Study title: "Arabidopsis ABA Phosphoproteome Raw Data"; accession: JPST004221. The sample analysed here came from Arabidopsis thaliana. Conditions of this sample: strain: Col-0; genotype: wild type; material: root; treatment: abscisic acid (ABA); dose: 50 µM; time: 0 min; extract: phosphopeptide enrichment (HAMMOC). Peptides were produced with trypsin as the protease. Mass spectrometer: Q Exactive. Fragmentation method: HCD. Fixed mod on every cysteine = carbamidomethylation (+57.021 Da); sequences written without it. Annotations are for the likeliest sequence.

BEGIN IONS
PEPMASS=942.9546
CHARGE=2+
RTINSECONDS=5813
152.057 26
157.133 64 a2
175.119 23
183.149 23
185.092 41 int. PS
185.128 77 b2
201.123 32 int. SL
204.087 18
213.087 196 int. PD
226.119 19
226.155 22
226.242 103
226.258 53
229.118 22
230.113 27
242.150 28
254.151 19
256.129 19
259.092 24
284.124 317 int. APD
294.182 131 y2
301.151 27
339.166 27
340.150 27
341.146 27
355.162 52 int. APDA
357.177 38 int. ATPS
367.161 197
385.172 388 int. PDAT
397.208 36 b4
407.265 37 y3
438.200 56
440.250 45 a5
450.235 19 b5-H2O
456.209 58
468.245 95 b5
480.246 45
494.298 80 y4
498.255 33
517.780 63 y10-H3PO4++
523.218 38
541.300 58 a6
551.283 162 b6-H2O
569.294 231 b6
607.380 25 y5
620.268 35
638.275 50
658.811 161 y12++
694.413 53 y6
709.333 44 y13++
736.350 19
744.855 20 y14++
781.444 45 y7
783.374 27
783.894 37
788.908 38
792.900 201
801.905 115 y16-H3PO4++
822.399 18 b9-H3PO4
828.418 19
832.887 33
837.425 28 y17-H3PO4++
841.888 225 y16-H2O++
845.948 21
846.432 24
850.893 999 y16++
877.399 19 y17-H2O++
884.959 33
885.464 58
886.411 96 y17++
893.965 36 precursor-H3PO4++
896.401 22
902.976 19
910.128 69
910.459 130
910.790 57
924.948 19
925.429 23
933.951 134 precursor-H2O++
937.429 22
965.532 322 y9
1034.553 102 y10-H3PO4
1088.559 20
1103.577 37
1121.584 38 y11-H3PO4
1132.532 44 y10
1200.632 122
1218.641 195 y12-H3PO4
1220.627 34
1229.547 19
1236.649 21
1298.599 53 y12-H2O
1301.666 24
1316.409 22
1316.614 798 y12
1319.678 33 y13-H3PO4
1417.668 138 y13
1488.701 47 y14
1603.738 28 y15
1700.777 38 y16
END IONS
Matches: {"IAPDATPSS(ph)PSSSLSLFK": 0.99}
Formula: C80H130N19O31P; Theoretical neutral mass: 1883.8918 Da; Cleavages seen: 14 of 17; Precursor neutral mass: 1883.895 Da